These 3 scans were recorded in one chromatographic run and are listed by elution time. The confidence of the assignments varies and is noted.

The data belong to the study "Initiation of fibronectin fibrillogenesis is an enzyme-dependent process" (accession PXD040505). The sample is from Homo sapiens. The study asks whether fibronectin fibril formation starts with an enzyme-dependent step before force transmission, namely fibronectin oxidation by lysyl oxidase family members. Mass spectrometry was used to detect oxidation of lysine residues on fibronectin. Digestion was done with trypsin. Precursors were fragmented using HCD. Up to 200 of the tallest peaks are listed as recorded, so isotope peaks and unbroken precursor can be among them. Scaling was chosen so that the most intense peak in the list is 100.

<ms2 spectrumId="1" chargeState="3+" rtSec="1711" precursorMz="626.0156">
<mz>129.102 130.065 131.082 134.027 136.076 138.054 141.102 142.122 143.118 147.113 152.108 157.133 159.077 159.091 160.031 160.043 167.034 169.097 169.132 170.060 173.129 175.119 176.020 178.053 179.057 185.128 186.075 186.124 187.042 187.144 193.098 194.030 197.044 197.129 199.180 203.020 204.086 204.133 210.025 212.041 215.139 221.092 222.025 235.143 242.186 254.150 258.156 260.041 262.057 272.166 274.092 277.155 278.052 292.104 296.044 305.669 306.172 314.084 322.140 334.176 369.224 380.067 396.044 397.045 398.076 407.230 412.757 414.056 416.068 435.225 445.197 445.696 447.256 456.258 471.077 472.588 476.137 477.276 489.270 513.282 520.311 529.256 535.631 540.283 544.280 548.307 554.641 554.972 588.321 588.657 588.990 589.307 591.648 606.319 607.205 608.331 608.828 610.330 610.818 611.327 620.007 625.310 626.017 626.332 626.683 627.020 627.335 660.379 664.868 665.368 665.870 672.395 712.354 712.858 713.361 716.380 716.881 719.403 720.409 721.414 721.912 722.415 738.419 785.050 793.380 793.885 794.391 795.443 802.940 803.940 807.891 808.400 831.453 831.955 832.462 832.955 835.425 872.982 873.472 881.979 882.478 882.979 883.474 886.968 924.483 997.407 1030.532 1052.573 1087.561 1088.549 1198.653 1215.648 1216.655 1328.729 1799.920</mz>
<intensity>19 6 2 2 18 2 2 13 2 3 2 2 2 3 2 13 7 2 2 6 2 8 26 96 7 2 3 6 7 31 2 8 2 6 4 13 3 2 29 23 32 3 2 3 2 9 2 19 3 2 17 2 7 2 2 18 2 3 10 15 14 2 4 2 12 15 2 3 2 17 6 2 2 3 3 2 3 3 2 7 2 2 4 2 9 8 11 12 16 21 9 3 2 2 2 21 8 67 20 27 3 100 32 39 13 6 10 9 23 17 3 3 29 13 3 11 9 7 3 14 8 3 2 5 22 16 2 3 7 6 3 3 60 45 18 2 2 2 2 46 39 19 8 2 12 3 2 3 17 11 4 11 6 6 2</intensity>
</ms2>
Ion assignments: 131.082 int TG-CO | 136.076 immonium Y | 159.077 int TG | 175.119 y1+ | 187.144 a2+ | 193.098 int GY-CO | 197.129 b2-H2O+ | 215.139 b2+ | 221.092 int GY | 242.186 int IK | 254.150 b3-H2O+ | 277.155 int YI | 305.669 y6++ | 306.172 y6++ isotope | 322.140 int TGY | 334.176 int GYI | 369.224 y3+ | 407.230 a4+ | 435.225 b4+ | 456.258 y4+ | 513.282 y5+ | 520.311 a5+ | 535.631 y13+++ | 544.280 y9++ | 548.307 b5+ | 554.641 y14+++ | 554.972 y14+++ isotope | 588.321 y15+++ | 588.657 y15+++ isotope | 588.990 y15+++ 2nd isotope | 608.331 y10++ | 608.828 y10++ isotope | 610.330 y6+ | 620.007 parent-H2O+++ | 626.017 parent+++ | 664.868 y11++ | 665.368 y11++ isotope | 665.870 y11++ 2nd isotope | 721.414 y12++ | 721.912 y12++ isotope | 722.415 y12++ 2nd isotope | 795.443 y7+ | 802.940 b14++ | 831.453 y14++ | 831.955 y14++ isotope | 832.462 y14++ 2nd isotope | 872.982 y15-H2O++ | 873.472 y15-NH3++ | 881.979 y15++ | 882.478 y15++ isotope | 882.979 y15++ 2nd isotope | 883.474 y15++ 3rd isotope | 924.483 y8+ | 1087.561 y9+ | 1215.648 y10+ | 1216.655 y10+ isotope | 1328.729 y11+
Best match: ITGYIIKYEK[Carbamidomethyl]PGSPPR (tentative, 50%); or ITGYIIKYE[Carbamidomethyl]KPGSPPR (speculative, 20%); or other (speculative, 30%)
Localization is not certain.
Observed mass: 1875.025 Da

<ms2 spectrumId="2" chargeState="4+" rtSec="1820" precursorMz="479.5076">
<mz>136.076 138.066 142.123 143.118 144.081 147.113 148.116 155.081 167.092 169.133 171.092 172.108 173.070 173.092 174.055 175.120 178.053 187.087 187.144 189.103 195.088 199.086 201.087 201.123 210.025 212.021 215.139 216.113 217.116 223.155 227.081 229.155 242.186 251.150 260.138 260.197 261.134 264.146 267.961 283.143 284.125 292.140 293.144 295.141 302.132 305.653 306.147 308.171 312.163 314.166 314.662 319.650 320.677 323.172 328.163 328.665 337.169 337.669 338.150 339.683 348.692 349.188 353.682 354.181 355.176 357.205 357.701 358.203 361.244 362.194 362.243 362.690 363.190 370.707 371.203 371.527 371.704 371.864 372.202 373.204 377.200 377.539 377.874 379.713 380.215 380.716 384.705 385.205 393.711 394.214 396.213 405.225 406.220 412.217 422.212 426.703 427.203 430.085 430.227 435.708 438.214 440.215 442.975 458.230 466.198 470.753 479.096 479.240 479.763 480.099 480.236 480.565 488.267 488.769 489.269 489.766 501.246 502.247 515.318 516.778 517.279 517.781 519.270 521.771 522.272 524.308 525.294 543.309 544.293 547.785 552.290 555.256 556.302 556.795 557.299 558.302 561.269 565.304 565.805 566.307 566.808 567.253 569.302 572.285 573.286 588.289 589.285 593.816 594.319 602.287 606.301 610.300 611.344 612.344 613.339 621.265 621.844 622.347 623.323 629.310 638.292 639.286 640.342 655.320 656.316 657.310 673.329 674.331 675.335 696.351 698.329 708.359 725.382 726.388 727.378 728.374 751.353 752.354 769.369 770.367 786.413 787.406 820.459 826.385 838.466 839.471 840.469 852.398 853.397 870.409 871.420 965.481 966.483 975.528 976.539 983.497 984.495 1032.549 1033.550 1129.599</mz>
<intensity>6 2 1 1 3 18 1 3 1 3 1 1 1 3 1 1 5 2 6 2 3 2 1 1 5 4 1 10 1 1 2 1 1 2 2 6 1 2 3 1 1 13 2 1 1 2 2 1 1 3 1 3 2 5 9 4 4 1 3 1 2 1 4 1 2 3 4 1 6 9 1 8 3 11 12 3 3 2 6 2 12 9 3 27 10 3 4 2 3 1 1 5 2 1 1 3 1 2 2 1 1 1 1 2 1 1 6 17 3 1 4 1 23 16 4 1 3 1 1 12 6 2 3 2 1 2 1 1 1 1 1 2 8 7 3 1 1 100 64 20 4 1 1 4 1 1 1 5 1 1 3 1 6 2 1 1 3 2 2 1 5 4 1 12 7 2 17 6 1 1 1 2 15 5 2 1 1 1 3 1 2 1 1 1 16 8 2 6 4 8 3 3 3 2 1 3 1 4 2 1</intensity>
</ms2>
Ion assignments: 136.076 immonium Y | 147.113 y1+ | 148.116 y1+ isotope | 155.081 int PG | 167.092 int GH-CO | 173.092 int AT | 187.144 int TI-CO | 195.088 int GH | 201.087 int EA | 215.139 int TI | 216.113 a1+ | 217.116 a1+ isotope | 223.155 int HL-CO | 242.186 y2-H2O+ | 251.150 int HL | 260.197 y2+ | 284.125 int EAT-H2O | 292.140 int PGH | 293.144 int PGH isotope | 302.132 int EAT | 308.171 int GHL | 328.163 b5-H2O++ | 328.665 b5-H2O++ isotope | 337.169 b5++ | 337.669 b5++ isotope | 355.176 b2-NH3+ | 361.244 y3+ | 377.200 y10+++ | 384.705 b6-H2O++ | 385.205 b6-H2O++ isotope | 393.711 b6++ | 394.214 b6++ isotope | 405.225 int IPGH | 422.212 int GHLN | 430.227 int KEAT | 470.753 b8++ | 488.267 y8++ | 488.769 y8++ isotope | 489.269 y8++ 2nd isotope | 489.766 y8++ 3rd isotope | 501.246 b3+ | 502.247 b3+ isotope | 516.778 y9++ | 517.279 y9++ isotope | 517.781 y9++ 2nd isotope | 519.270 int PGHLN | 524.308 y4+ | 555.256 b4-NH3+ | 556.302 y10-H2O++ | 556.795 y10-NH3++ | 557.299 y10-NH3++ isotope | 565.304 y10++ | 565.805 y10++ isotope | 566.307 y10++ 2nd isotope | 566.808 y10++ 3rd isotope | 572.285 b4+ | 573.286 b4+ isotope | 606.301 int PGHLNS | 611.344 y5+ | 612.344 y5+ isotope | 613.339 y11-NH3++ | 621.844 y11++ | 622.347 y11++ isotope | 655.320 b5-H2O+ | 673.329 b5+ | 674.331 b5+ isotope | 675.335 b5+ 2nd isotope | 696.351 b12++ | 708.359 y6-NH3+ | 725.382 y6+ | 726.388 y6+ isotope | 769.369 b13-NH3++ | 786.413 b6+ | 820.459 y7-H2O+ | 838.466 y7+ | 839.471 y7+ isotope | 840.469 y7+ 2nd isotope | 975.528 y8+ | 976.539 y8+ isotope | 1032.549 y9+ | 1033.550 y9+ isotope | 1129.599 y10+
Best match: [Carbamidomethyl]-WKEATIPGHLNSYTIK (tentative, 60%); or WK[Carbamidomethyl]EATIPGHLNSYTIK (speculative, 15%); or other (speculative, 25%)
Localization is not certain.
Observed mass: 1914.001 Da

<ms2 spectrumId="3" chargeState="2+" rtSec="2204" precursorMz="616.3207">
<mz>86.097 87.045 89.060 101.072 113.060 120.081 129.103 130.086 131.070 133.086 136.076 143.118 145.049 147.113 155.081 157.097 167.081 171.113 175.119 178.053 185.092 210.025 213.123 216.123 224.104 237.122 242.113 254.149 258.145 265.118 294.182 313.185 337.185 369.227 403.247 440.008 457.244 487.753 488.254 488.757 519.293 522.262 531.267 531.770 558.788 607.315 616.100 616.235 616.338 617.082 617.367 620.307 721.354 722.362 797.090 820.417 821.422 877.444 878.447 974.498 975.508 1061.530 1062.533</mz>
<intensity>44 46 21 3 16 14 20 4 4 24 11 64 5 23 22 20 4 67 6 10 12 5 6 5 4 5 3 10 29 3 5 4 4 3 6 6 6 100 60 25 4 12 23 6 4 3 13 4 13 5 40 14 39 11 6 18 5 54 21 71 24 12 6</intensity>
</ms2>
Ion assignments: 86.097 immonium L/I | 120.081 immonium F | 129.103 y1-H2O+ | 130.086 y1-NH3+ | 136.076 immonium Y | 143.118 a2+ | 147.113 y1+ | 155.081 int PG | 157.097 int GV | 167.081 int SP-H2O | 171.113 b2+ | 185.092 int SP | 224.104 int SPG-H2O | 237.122 int TY-CO | 242.113 int SPG | 254.149 int PGV | 258.145 b3+ | 265.118 int TY | 294.182 y2+ | 337.185 b4-H2O+ | 457.244 y3+ | 487.753 y8++ | 488.254 y8++ isotope | 488.757 y8++ 2nd isotope | 522.262 y9-H2O++ | 531.267 y9++ | 531.770 y9++ isotope | 607.315 parent-H2O++ | 620.307 y4+ | 721.354 y5+ | 722.362 y5+ isotope | 820.417 y6+ | 821.422 y6+ isotope | 877.444 y7+ | 878.447 y7+ isotope | 974.498 y8+ | 975.508 y8+ isotope | 1061.530 y9+ | 1062.533 y9+ isotope
Best match: GLSPGVTYYFK (firm, 99%)
Chemical formula: C60H86N12O16
Observed mass: 1230.627 Da